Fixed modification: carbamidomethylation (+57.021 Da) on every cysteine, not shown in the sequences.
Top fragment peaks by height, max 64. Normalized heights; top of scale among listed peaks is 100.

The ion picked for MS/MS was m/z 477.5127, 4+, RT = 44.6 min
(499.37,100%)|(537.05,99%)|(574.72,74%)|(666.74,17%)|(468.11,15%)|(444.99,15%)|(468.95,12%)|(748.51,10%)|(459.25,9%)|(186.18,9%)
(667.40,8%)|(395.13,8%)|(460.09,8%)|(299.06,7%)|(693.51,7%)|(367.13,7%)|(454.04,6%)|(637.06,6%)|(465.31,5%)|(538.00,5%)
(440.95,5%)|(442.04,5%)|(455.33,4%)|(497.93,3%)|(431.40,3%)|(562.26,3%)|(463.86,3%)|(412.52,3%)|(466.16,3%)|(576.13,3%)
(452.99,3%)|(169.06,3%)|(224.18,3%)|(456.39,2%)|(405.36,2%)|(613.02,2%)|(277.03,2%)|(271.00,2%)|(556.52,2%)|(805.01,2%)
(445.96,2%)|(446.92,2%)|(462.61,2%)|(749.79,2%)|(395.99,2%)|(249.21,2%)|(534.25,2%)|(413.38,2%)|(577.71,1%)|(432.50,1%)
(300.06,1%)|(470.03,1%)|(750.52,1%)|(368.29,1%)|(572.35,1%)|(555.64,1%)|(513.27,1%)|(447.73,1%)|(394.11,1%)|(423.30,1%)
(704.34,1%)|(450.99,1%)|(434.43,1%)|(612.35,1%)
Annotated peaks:
y2	224.18
y13^2	666.74
y13^3	444.99
y14^2	748.51
y14^3	499.37
y15^2	805.01
y15^3	537.05
y16^3	574.72
b2	186.18
b3	299.06
b2-NH3	169.06
a3	271.00
ID: ANIIYPGHGPVIHNAEAK[Label:13C(6)] (99%)
Modified residues: a heavy SILAC label on K18
Chemical formula: C80[13C]6H133N25O24
Cleavages seen: 5 of 17
Protein match: Endoribonuclease LACTB2 (Lactb2, Q99KR3)
Position in protein: 192-209
Organism: Mus musculus
Precursor neutral mass: 1906.022 Da

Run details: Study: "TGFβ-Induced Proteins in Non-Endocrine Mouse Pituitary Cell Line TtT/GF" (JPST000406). Sampled organism(s): Mus musculus. Conditions of this sample: strain: TtT/GF; material: cultured cells; silac mix: vehicle (light) and SB431542 TGFβ receptor I inhibitor (heavy); fraction: fraction 16. The peptides come from proteins digested with trypsin. The data come from LTQ Orbitrap. Fragment tolerance: 0.5 m/z.